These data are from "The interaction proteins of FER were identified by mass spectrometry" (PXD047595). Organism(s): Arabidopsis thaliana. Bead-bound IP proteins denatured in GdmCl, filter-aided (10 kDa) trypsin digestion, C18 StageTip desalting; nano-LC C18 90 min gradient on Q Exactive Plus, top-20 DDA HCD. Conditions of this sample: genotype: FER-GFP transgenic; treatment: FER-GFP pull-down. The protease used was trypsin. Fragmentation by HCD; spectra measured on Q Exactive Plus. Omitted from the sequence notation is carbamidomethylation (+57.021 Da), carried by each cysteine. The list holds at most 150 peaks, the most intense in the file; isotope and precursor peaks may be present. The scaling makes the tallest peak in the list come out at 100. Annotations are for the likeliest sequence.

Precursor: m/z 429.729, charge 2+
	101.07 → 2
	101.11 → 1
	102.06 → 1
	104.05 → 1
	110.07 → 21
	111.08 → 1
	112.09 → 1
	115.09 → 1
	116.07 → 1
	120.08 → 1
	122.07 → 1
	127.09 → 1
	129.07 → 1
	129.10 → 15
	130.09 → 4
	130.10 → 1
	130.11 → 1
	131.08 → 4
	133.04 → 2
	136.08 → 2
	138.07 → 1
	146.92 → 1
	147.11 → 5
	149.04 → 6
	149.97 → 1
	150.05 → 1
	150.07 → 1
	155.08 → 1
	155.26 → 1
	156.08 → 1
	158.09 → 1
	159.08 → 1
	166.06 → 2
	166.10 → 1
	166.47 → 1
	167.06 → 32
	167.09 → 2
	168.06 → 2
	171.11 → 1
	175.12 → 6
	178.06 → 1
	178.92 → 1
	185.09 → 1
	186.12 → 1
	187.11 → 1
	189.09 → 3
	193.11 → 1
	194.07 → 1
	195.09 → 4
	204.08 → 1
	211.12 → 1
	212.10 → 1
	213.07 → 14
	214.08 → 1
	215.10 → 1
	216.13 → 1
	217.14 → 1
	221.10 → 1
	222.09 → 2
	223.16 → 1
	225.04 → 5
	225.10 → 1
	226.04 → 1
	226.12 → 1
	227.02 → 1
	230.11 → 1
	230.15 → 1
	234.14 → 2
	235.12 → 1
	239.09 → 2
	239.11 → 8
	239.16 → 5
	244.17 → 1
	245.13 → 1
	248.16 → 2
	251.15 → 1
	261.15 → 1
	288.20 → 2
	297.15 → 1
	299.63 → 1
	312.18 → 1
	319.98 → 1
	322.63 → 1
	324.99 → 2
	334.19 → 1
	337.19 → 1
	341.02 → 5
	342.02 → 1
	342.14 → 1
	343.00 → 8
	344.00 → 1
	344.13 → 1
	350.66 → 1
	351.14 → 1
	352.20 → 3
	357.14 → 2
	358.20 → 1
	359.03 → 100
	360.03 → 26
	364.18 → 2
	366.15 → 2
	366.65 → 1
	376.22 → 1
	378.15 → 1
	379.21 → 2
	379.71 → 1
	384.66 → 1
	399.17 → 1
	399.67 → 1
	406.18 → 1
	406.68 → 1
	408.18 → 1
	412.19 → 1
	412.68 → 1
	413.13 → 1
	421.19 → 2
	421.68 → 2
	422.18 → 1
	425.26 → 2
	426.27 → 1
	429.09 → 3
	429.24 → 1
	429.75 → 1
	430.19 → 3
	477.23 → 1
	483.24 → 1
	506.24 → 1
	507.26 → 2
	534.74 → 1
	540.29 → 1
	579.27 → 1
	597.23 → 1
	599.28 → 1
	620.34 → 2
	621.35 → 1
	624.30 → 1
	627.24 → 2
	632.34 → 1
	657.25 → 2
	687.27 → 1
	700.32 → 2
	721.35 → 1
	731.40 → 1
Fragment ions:
- 147.11: y1
- 248.16: y2
- 376.22: y3
- 507.26: y4
- 620.34: y5
- 379.21: y6^2
- 239.11: b2
- 352.20: b3
- 483.24: b4
- 129.10: y1-18
- 130.09: y1-17
- 230.15: y2-18
- 358.20: y3-18
- 245.13: y4-18^2
- 221.10: b2-18
- 334.19: b3-18
- 297.15: b5-18^2
- 211.12: a2
- 101.07: imm. Q
- 101.11: imm. K
- 104.05: imm. M
- 110.07: imm. H
- 111.08: imm. H isotope
- 130.11: y1-18 isotope
- 379.71: y6^2 isotope
- 621.35: y5 isotope
Best candidate: THIMQTK
Reliability: very high, 99%
Molecular formula: C36H63N11O11S
Matched intensity: 20%
From protein: AP-2 complex subunit mu (AP2M, O23140)
Protein's organism: Arabidopsis thaliana
Measured neutral mass: 857.443 Da
Residues the ladder does not order: none